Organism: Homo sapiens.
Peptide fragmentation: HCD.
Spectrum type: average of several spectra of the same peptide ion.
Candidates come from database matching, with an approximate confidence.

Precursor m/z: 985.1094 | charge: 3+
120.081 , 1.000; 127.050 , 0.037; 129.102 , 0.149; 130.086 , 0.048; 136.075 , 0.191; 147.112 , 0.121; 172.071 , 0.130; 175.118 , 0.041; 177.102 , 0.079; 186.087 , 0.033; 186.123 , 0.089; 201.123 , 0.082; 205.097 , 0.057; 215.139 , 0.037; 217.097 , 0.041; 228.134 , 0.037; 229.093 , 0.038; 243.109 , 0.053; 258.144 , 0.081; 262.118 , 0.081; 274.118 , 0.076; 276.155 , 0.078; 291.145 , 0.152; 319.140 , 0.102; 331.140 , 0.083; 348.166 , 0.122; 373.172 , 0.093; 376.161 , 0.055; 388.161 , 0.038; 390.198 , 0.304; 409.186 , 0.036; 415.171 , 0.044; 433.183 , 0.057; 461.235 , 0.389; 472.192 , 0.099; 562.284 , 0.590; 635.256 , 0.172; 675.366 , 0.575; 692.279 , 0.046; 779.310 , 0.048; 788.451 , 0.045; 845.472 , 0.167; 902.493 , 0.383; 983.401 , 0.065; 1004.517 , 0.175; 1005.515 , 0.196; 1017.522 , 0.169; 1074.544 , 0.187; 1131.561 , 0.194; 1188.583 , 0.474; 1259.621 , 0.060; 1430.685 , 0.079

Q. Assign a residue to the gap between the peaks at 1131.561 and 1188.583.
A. The residue matching the gap of 57.022 is glycine (G), residue mass 57.021.

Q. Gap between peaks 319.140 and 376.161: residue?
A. The difference is 57.021, which corresponds to glycine (G), residue mass 57.021.

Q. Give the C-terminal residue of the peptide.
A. Lysine (K).

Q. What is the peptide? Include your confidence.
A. GGGFGGGYGSGFGGFGGFGGGAGGGDGGILTANEK
Certainty: firm, 99%

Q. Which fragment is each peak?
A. immonium F = 120.081, y1-H2O = 129.102, y1-NH3 = 130.086, immonium Y = 136.075, y1 = 147.112, b3 = 172.071, internal GF-CO = 177.102, internal AN = 186.087, internal GF = 205.097, internal LT = 215.139, internal GGI = 228.134, internal GGGA = 243.109, y2-H2O = 258.144, internal GGF = 262.118, y2 = 276.155, a4 = 291.145, b4 = 319.140, a5 = 348.166, y3-NH3 = 373.172, b5 = 376.161, y3 = 390.198, internal FGGF = 409.186, b6-H2O = 415.171, b6 = 433.183, y4 = 461.235, b7-H2O = 472.192, y5 = 562.284, b8-H2O = 635.256, y6 = 675.366, b9-H2O = 692.279, b10-H2O = 779.310, y7 = 788.451, y8 = 845.472, y9 = 902.493, b12-H2O = 983.401, y10 = 1017.522, y11 = 1074.544, y12 = 1131.561, y13 = 1188.583, y14 = 1259.621, y17 = 1430.685

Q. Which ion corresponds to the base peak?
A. Peak at m/z 120.081, assigned immonium F: the immonium ion of phenylalanine.